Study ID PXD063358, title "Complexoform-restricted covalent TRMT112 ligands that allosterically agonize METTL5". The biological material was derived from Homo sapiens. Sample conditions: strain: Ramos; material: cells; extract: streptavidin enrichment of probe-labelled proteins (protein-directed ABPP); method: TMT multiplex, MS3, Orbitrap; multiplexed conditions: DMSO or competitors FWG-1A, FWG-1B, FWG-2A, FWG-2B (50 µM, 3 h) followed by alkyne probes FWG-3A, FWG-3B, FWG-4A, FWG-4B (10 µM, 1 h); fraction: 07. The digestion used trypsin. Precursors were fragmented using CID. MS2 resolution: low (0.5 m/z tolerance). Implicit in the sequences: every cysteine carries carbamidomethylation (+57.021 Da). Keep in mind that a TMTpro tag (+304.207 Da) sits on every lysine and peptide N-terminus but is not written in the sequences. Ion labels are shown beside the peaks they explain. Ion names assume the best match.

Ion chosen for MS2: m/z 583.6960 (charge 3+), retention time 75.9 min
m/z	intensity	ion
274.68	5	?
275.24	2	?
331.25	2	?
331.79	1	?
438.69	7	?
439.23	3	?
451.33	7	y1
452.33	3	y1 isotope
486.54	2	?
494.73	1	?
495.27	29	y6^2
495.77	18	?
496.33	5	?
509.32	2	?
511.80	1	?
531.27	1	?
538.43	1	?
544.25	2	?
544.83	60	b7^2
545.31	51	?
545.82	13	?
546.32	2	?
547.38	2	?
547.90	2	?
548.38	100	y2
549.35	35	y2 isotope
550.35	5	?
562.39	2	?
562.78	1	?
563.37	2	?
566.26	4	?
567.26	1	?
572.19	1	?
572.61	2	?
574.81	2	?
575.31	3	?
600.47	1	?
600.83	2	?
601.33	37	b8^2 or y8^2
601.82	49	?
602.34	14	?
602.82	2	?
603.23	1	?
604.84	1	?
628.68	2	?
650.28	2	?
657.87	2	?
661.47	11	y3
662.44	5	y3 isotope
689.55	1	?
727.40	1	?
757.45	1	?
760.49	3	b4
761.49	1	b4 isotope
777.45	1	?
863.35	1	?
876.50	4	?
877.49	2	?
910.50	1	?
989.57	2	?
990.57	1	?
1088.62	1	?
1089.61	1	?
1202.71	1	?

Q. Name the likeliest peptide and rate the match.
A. QDVINTLLPK [firm]

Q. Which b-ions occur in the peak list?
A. b4 and b7.

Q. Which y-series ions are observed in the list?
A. y1, y2, y3 and y6.

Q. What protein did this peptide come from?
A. TATA-binding protein-associated factor 172 (BTAF1, O14981), residues 421 to 430.

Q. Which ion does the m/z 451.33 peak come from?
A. The peak at m/z 451.33 is assigned to y1, which represents the last residue (K), charge 1+.